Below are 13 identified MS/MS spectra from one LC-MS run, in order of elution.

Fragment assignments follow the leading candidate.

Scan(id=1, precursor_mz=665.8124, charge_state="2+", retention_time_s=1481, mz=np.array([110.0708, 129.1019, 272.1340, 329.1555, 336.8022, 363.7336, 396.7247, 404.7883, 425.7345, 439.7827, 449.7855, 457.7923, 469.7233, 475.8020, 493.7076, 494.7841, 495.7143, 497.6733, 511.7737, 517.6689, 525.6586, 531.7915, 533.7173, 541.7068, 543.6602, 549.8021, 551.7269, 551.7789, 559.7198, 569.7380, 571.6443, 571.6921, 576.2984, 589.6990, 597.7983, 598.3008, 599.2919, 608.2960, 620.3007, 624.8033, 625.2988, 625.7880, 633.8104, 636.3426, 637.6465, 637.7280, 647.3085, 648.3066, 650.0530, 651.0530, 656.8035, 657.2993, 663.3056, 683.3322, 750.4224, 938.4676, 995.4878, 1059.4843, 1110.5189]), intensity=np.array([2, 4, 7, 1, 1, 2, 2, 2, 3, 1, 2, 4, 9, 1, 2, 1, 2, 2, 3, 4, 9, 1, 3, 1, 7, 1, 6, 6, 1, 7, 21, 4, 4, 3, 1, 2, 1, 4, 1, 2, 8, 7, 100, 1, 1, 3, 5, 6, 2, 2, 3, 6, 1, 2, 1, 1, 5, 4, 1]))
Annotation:
ion	m/z
y(10)	1059.4843
b(2) +RD	272.1340
b(3) +G	329.1555
b(6) +PPL	636.3426
b(7)^2 +R	396.7247
b(11)^2	599.2919
y(9)-64	938.4676
y(10)-64	995.4878
y(11)-64	1110.5189
precursor-64^2	633.8104
precursor-18^2	656.8035
precursor-17^2	657.2993
Peptide matches: {"RDGPPLRGSNM(ox)D": "fairly confident"}
Molecular formula: C52H87N19O20S; Precursor error: +0.5 ppm; Species: Homo sapiens; Precursor neutral mass: 1329.610 Da

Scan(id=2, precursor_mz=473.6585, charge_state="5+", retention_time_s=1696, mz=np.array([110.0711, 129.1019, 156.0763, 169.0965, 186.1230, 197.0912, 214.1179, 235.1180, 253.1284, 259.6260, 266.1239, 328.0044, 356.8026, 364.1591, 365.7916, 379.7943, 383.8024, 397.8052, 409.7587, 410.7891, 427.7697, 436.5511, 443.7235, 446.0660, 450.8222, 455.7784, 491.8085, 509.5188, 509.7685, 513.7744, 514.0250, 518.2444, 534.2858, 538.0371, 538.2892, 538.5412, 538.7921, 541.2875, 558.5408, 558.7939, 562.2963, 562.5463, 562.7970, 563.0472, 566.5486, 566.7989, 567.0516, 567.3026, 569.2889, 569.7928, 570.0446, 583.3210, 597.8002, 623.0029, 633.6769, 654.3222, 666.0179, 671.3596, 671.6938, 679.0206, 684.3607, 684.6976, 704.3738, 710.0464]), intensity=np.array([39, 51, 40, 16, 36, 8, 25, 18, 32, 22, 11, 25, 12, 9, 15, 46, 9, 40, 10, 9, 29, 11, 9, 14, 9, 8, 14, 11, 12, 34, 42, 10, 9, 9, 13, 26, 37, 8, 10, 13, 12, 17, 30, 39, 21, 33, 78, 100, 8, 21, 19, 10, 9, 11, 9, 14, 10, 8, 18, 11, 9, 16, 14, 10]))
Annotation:
ion	m/z
y(1) +H	156.0763
y(2) +P	253.1284
y(4) +HQ	518.2444
y(4)^2	259.6260
y(17)^3	684.6976
b(2) +VN	214.1179
y(2)-18	235.1180
y(3)-17	364.1591
b(2)-17	197.0912
a(2)	186.1230
imm(H)	110.0711
Peptide matches: {"VNVPKTRRTFCKKCGKHQPH": "fairly confident"}
Molecular formula: C102H170N36O25S2; Precursor error: -0.8 ppm; Precursor neutral mass: 2363.256 Da

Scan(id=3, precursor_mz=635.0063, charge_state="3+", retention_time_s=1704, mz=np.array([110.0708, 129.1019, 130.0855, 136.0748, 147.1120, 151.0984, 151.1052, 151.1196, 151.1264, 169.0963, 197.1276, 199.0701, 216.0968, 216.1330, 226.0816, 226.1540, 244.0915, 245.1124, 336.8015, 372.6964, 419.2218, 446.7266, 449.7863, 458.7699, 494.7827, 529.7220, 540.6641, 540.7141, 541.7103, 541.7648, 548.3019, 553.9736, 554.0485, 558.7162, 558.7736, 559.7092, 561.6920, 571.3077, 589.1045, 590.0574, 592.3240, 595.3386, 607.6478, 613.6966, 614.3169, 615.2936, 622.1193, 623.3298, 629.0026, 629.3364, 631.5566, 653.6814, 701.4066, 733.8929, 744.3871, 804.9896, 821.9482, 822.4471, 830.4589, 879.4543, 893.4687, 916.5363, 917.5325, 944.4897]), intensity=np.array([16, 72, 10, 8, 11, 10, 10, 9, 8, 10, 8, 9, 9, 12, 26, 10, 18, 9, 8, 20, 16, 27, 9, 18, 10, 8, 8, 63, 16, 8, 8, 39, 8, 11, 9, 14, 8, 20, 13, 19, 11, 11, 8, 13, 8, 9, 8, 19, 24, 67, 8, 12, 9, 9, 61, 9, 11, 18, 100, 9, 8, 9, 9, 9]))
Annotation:
ion	m/z
y(1) +K	147.1120
y(4) +NAS	419.2218
y(7) +PLD	744.3871
y(7)^2	372.6964
y(15)^2	830.4589
y(15)^3	553.9736
b(2) +EN	244.0915
b(8)	944.4897
y(1)-18	129.1019
y(1)-17	130.0855
y(2)-18	216.1330
y(15)-17^2	821.9482
b(2)-18	226.0816
b(10)-18^2	571.3077
b(13)-18^2	733.8929
a(2)	216.0968
precursor-18^3	629.0026
internal-PGVRYK	701.4066
imm(Y)	136.0748
y(15)-17^2 isotope	822.4471
Peptide matches: {"ENPGVRYKSKPLDNASK": "fairly confident"}
Molecular formula: C82H135N25O27; Precursor error: +0.6 ppm; Species: Homo sapiens; Precursor neutral mass: 1901.997 Da

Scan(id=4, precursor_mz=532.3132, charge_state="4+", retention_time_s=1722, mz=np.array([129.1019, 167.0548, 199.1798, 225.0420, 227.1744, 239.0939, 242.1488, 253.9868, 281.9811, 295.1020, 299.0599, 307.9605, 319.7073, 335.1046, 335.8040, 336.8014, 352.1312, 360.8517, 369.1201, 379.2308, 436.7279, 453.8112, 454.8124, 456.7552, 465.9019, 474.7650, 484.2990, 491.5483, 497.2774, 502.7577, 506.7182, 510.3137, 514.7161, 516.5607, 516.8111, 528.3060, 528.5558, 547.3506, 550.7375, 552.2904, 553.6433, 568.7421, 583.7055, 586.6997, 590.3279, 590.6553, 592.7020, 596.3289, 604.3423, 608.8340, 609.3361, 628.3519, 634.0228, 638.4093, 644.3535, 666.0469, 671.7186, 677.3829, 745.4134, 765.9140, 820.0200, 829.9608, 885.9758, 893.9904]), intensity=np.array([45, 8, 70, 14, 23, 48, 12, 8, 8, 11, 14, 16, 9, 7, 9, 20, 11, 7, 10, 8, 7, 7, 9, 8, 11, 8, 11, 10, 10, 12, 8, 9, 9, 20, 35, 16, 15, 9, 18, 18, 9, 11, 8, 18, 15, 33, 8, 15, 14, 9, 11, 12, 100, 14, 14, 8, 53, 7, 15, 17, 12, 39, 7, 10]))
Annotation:
ion	m/z
y(9)^2	502.7577
y(10)^2 +V	552.2904
y(11)^2 +I	608.8340
y(12)^2 +A	644.3535
y(14)^2 +DK	765.9140
y(15)^2 +K	829.9608
y(15)^3	553.6433
y(16)^2 +Q	893.9904
y(16)^3	596.3289
y(17)^3 +I	634.0228
y(18)^3 +I	671.7186
b(2) +II	227.1744
a(2)	199.1798
y(11)^2 isotope	609.3361
Peptide matches: {"IIIQKDKAIVAHNRHGNKA": "confident"}
Molecular formula: C93H160N32O25; Precursor error: +0.2 ppm; Species: Homo sapiens; Precursor neutral mass: 2125.224 Da

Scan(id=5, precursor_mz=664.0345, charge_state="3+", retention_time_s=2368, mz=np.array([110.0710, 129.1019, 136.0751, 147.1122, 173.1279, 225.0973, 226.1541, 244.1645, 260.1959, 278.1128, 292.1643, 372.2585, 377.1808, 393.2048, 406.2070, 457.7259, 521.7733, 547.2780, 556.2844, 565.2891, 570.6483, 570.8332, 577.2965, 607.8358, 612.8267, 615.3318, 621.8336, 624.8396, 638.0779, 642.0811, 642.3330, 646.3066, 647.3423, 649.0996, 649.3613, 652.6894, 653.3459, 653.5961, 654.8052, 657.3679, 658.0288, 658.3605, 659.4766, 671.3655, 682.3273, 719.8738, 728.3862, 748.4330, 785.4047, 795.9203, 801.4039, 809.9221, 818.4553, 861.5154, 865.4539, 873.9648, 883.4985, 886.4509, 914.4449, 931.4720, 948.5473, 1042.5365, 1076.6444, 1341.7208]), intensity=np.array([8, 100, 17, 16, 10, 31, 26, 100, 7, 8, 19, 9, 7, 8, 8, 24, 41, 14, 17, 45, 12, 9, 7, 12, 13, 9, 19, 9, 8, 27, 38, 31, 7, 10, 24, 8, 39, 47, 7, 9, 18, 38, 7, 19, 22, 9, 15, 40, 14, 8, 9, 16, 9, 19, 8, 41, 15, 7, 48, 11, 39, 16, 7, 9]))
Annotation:
ion	m/z
y(1) +K	147.1122
y(2) +P	244.1645
y(3) +K	372.2585
y(5) +NY	649.3613
y(6) +V	748.4330
y(7) +I	861.5154
y(8) +S	948.5473
y(9) +K	1076.6444
y(14)^2	883.4985
b(2) +SH	225.0973
b(6)	785.4047
b(6)^2	393.2048
b(7) +E	914.4449
b(7)^2	457.7259
b(8) +K	1042.5365
b(8)^2	521.7733
b(9)^2 +S	565.2891
b(10)^2 +I	621.8336
b(11) +V	1341.7208
b(11)^2	671.3655
b(12)^2 +N	728.3862
b(13)^2 +Y	809.9221
b(14)^2 +K	873.9648
y(1)-18	129.1019
y(2)-18	226.1541
b(9)-18^2	556.2844
b(10)-18^2	612.8267
b(12)-17^2	719.8738
b(13)-17^2	801.4039
b(14)-17^2	865.4539
a(7)	886.4509
precursor-18^3	658.0288
precursor-17^3	658.3605
internal-NY	278.1128
internal-YK	292.1643
internal-VNY	377.1808
internal-NYK	406.2070
imm(H)	110.0710
imm(Y)	136.0751
Peptide matches: {"SHLRQYEKSIVNYKPK": "confident"}
Molecular formula: C90H144N26O25; Precursor error: +1.0 ppm; Species: Homo sapiens; Precursor neutral mass: 1989.082 Da

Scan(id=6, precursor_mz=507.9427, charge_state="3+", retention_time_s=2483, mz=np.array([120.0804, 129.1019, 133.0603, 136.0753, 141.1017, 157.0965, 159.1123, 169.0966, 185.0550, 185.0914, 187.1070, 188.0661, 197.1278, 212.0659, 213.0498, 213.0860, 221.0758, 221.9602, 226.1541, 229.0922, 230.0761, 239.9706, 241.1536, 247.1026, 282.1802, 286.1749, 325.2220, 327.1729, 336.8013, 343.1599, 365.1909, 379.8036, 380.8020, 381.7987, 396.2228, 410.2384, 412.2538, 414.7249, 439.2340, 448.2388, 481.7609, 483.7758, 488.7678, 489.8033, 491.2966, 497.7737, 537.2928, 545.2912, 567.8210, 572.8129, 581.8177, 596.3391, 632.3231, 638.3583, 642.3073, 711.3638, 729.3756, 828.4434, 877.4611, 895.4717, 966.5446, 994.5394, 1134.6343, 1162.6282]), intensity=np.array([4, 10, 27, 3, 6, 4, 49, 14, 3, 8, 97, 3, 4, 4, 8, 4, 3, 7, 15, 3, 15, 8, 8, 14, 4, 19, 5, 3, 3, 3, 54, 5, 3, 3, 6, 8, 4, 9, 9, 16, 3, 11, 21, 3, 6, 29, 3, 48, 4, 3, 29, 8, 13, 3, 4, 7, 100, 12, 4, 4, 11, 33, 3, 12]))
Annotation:
ion	m/z
y(1) +N	133.0603
y(2) +N	247.1026
b(8)	895.4717
b(8)^2	448.2388
b(9) +V	994.5394
b(9)^2	497.7737
b(11) +PA	1162.6282
b(11)^2	581.8177
b(12)^2 +I	638.3583
y(2)-18	229.0922
y(2)-17	230.0761
y(3)-17	343.1599
b(8)-18	877.4611
b(8)-18^2	439.2340
b(9)-18^2	488.7678
b(10)-18^2	537.2928
b(11)-18^2	572.8129
a(9)	966.5446
a(11)	1134.6343
internal-PAI	282.1802
internal-PAIN	396.2228
Peptide matches: {"LSHNRISSVPAINN": "fairly confident"}
Molecular formula: C64H108N22O21; Precursor error: +0.2 ppm; Species: Homo sapiens; Precursor neutral mass: 1520.806 Da

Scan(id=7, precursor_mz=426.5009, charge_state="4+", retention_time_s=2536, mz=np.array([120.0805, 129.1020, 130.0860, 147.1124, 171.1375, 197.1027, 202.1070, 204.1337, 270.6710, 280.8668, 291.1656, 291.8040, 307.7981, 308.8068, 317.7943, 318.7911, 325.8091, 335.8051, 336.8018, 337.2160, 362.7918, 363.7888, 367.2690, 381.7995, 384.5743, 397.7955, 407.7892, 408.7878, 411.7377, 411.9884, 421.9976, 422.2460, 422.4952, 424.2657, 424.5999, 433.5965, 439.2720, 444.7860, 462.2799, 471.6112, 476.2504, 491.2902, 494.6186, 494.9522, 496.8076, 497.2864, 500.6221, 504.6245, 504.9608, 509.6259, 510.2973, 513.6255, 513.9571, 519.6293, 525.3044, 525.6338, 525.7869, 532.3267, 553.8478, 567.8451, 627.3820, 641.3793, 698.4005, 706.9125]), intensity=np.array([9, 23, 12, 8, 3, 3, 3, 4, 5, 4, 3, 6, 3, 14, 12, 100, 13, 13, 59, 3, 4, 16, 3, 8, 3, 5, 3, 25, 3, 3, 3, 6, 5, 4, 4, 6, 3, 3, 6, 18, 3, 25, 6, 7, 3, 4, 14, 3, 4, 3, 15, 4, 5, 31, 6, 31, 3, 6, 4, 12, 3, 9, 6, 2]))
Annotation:
ion	m/z
y(1) +K	147.1124
y(2) +G	204.1337
y(3) +S	291.1656
y(9)^2	476.2504
y(10)^2 +V	525.7869
y(14)^3	497.2864
b(5)^2	270.6710
b(9)^3	337.2160
b(11)^3 +AA	384.5743
b(12)^3 +F	433.5965
b(13)^2 +N	706.9125
b(13)^3	471.6112
b(14)^3 +S	500.6221
b(15)^3 +G	519.6293
y(1)-18	129.1020
y(1)-17	130.0860
b(2)-17	197.1027
b(9)-17^2	496.8076
b(10)-17^2	532.3267
b(11)-17^2	567.8451
b(12)-17^2	641.3793
b(13)-17^2	698.4005
precursor-18^4	421.9976
precursor-17^4	422.2460
imm(F)	120.0805
precursor-17^4 isotope	422.4952
Peptide matches: {"GRIGRLVTRAAFNSGK": "confident"}
Molecular formula: C73H127N27O20; Precursor error: -0.3 ppm; Species: Homo sapiens; Precursor neutral mass: 1701.974 Da

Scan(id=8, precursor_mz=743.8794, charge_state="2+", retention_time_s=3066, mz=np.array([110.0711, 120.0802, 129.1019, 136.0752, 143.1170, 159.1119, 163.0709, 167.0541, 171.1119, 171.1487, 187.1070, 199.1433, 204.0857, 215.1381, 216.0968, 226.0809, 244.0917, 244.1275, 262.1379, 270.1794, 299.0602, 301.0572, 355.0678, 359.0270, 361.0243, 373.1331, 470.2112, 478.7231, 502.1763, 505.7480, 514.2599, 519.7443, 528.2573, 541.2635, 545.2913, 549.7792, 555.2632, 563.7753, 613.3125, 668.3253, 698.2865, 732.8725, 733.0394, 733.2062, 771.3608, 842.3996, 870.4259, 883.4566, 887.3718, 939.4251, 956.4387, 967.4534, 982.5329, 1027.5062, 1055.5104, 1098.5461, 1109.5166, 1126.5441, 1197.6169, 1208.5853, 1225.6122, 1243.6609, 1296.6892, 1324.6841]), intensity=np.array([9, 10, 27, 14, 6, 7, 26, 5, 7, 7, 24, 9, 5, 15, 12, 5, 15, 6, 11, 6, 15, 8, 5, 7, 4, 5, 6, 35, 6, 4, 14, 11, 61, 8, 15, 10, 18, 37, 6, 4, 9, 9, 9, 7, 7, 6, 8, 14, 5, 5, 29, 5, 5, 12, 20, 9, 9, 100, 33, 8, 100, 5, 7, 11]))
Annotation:
ion	m/z
y(2) +SG	163.0709
y(3) +V	262.1379
y(12)	1243.6609
b(2) +NE	244.0917
b(3) +E	373.1331
b(4) +E	502.1763
b(6) +IR	771.3608
b(7) +A	842.3996
b(8) +N	956.4387
b(8)^2	478.7231
b(9) +V	1055.5104
b(9)^2	528.2573
b(10) +A	1126.5441
b(10)^2	563.7753
b(11) +V	1225.6122
b(11)^2	613.3125
b(12) +V	1324.6841
y(3)-18	244.1275
b(2)-18	226.0809
b(8)-17^2	470.2112
b(9)-17^2	519.7443
b(10)-17	1109.5166
b(10)-17^2	555.2632
b(11)-17	1208.5853
a(2)	216.0968
a(9)	1027.5062
a(10)	1098.5461
a(11)	1197.6169
a(12)	1296.6892
internal-VA-28	143.1170
internal-VS-28	159.1119
internal-VA	171.1119
internal-VV-28	171.1487
internal-VS	187.1070
internal-VV	199.1433
internal-VAV	270.1794
Peptide matches: {"NEEEIRANVAVVSG": "confident"}
Molecular formula: C61H103N19O24; Precursor error: +1.3 ppm; Species: Homo sapiens; Precursor neutral mass: 1485.744 Da

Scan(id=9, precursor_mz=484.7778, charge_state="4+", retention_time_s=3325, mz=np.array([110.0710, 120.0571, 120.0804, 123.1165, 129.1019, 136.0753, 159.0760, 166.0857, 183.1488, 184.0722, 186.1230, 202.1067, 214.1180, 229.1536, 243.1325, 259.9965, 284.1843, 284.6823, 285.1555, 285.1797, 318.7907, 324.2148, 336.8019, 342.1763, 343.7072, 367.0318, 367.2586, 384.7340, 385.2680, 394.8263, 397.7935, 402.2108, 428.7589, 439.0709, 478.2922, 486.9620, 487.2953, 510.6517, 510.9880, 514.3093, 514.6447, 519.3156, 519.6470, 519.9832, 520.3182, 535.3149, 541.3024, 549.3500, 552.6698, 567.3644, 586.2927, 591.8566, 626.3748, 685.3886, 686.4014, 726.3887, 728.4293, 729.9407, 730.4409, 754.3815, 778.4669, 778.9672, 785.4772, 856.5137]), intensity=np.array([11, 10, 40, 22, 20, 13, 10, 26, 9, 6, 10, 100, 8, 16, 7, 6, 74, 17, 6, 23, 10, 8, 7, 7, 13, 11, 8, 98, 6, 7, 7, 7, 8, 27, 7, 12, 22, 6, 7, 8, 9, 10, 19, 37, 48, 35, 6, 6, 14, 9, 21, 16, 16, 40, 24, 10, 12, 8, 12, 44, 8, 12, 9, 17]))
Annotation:
ion	m/z
y(4)	549.3500
y(5) +H	686.4014
y(5)^2	343.7072
y(6) +V	785.4772
y(7) +A	856.5137
y(7)^2	428.7589
y(8)^2 +V	478.2922
y(9)^2 +N	535.3149
y(10)^2 +I	591.8566
b(6)	586.2927
b(7)^2 +P	342.1763
b(8) +A	754.3815
y(1)-18	129.1019
a(2)	159.0760
a(8)	726.3887
internal-NVA	285.1555
imm(H)	110.0710
imm(F)	120.0804
Peptide matches: {"DAVRGSPAINVAVHVFRK": "confident"}
Molecular formula: C86H142N28O23; Precursor error: +0.9 ppm; Species: Homo sapiens; Precursor neutral mass: 1935.082 Da

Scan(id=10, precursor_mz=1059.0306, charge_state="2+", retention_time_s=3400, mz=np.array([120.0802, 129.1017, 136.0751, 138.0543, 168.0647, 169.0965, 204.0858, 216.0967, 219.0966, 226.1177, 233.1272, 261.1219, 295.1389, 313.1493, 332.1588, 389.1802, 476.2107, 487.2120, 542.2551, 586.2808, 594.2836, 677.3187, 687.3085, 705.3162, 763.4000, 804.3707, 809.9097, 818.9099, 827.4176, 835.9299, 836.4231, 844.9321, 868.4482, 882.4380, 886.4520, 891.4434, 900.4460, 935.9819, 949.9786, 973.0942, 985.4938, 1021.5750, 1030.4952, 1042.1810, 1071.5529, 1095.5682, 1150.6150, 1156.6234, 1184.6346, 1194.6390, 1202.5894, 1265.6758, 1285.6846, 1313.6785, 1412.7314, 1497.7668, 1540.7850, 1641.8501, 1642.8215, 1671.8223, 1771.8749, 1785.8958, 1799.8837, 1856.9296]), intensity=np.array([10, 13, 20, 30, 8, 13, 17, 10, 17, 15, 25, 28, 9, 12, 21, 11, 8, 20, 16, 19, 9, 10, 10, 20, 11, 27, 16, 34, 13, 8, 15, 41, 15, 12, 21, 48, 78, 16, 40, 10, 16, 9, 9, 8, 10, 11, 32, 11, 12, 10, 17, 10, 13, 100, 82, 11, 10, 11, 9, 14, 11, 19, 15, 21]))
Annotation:
ion	m/z
y(2) +AE	219.0966
y(8)	804.3707
y(11) +RIE	1202.5894
y(13) +PI	1412.7314
y(14) +Q	1540.7850
y(15) +T	1641.8501
y(17) +GS	1785.8958
y(18) +A	1856.9296
b(2) +YP	261.1219
b(3) +A	332.1588
b(4) +G	389.1802
b(5) +S	476.2107
b(7) +TQ	705.3162
b(10) +PIR	1071.5529
b(11) +I	1184.6346
b(12) +E	1313.6785
b(14) +PS	1497.7668
b(16) +SS	1671.8223
b(16)^2	836.4231
b(17) +Q	1799.8837
b(17)^2	900.4460
b(18)^2 +V	949.9786
b(19)^2 +A	985.4938
b(7)-18	687.3085
b(16)-18^2	827.4176
b(17)-18^2	891.4434
a(2)	233.1272
a(7)	677.3187
a(12)	1285.6846
internal-PA	169.0965
internal-SQ	216.0967
internal-QP	226.1177
internal-PAGS	313.1493
internal-PSSSQ	487.2120
internal-PAGSTQ	542.2551
internal-PSSSQV	586.2808
imm(Y)	136.0751
Peptide matches: {"YPAGSTQPIRIEPSSSQVAE": "confident"}
Molecular formula: C91H145N25O33; Precursor error: +1.4 ppm; Species: Homo sapiens; Precursor neutral mass: 2116.047 Da

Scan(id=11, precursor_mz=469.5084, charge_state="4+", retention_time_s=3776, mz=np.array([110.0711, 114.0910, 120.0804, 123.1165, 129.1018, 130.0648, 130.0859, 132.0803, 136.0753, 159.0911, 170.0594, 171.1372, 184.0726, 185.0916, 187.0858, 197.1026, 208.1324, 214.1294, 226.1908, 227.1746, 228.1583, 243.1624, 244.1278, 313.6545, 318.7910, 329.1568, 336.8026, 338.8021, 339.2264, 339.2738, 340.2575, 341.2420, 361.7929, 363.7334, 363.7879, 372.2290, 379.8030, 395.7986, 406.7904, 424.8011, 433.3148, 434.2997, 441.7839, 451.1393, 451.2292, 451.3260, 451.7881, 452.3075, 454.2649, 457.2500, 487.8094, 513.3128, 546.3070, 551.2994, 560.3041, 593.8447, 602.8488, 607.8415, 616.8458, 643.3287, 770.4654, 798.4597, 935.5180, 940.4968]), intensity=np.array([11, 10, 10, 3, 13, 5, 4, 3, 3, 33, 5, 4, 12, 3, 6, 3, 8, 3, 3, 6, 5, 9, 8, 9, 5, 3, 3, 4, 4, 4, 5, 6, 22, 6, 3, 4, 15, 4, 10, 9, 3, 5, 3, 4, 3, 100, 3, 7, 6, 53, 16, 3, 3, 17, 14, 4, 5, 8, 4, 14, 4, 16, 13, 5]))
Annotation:
ion	m/z
y(2) +PQ	244.1278
y(4) +GR	457.2500
y(5) +W	643.3287
y(8) +PSL	940.4968
b(5)	513.3128
b(7) +WV	798.4597
b(8) +H	935.5180
b(10)^2 +PS	560.3041
b(11)^2 +L	616.8458
y(5)-17^2	313.6545
b(10)-18^2	551.2994
b(11)-18^2	607.8415
a(7)	770.4654
imm(H)	110.0711
imm(W)	159.0911
Peptide matches: {"GLRSVWVHPSLWGRPQ": "fairly confident"}
Molecular formula: C87H131N27O20; Precursor error: -1.0 ppm; Species: Homo sapiens; Precursor neutral mass: 1874.004 Da

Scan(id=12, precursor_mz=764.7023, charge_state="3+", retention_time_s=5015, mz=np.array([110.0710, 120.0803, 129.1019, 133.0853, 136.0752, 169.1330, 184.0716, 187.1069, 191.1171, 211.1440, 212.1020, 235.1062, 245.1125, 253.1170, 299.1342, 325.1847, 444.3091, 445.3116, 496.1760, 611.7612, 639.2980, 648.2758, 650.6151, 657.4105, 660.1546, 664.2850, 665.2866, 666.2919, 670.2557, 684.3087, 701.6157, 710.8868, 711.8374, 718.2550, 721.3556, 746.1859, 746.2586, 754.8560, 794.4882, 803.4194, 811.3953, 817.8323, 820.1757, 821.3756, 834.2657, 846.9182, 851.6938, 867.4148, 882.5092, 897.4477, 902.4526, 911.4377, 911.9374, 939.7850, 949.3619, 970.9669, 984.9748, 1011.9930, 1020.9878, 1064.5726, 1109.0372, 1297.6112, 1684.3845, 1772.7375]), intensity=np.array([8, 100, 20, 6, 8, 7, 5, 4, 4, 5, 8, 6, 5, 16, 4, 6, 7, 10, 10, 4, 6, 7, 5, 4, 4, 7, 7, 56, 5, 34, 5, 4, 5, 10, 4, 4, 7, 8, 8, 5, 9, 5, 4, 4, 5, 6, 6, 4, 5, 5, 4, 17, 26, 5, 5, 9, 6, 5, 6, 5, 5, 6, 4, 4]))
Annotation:
ion	m/z
y(2) +FS	253.1170
b(4)	496.1760
b(11)	1297.6112
b(13)^2 +PN	754.8560
b(14)^2 +L	811.3953
b(15)^2 +A	846.9182
b(16)^2 +E	911.4377
b(17)^2 +F	984.9748
y(2)-18	235.1062
internal-PNL	325.1847
imm(H)	110.0710
imm(F)	120.0803
b(16)^2 isotope	911.9374
Peptide matches: {"DQDHPTFNKITPNLAEFAFS": "fairly confident"}
Molecular formula: C104H150N26O33; Precursor error: -0.3 ppm; Species: Homo sapiens; Precursor neutral mass: 2291.085 Da

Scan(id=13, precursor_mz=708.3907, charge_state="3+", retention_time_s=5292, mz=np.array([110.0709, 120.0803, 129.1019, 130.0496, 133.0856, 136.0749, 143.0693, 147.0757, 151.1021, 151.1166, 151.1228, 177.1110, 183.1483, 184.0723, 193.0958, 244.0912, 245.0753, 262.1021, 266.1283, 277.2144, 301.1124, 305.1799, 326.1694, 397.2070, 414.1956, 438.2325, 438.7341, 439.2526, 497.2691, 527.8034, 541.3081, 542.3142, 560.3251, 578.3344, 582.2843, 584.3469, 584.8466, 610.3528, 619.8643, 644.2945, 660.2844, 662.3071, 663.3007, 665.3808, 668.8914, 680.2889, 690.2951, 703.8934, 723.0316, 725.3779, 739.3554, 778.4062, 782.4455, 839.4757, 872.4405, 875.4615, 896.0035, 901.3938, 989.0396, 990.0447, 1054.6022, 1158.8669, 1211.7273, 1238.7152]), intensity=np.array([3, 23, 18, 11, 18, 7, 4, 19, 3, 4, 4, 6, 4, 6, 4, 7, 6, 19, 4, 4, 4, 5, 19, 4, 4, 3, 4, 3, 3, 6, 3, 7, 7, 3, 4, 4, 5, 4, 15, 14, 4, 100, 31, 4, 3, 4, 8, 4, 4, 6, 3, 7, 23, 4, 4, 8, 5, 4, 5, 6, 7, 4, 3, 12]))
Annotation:
ion	m/z
y(1) +Q	147.0757
y(2) +D	262.1021
b(9)	1054.6022
b(9)^2	527.8034
b(10)^2 +I	584.3469
b(11) +A	1238.7152
b(11)^2	619.8643
b(14)^2 +PLD	782.4455
b(17)^2 +IGG	896.0035
b(19)^2 +AD	989.0396
y(1)-17	130.0496
y(2)-18	244.0912
y(2)-17	245.0753
internal-GGAD	301.1124
internal-PLD	326.1694
internal-DIAP	397.2070
internal-PLDI	439.2526
imm(F)	120.0803
b(10)^2 isotope	584.8466
Peptide matches: {"KPSRLPFLDIAPLDIGGADQ": "fairly confident"}
Molecular formula: C96H155N25O29; Precursor error: +3.8 ppm; Species: Homo sapiens; Precursor neutral mass: 2122.150 Da

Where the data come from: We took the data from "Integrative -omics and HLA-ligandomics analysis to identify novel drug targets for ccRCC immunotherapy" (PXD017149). Sample: Homo sapiens. HLA ligandomics of clear cell renal cell carcinoma tumors, paired non-tumor kidney tissue and benign tissues was used to find tumor-exclusive HLA-presented peptides. These were intersected with ccRCC-enriched pathway genes from transcriptomics to propose immunotherapy targets. The sample: material: tumor tissue; clinical group: clear cell renal cell carcinoma; extract: HLA class II peptides (Tü39 and L243 immunoprecipitation). No protease was added before measurement. Spectra from LTQ Orbitrap, fragmentation method HCD.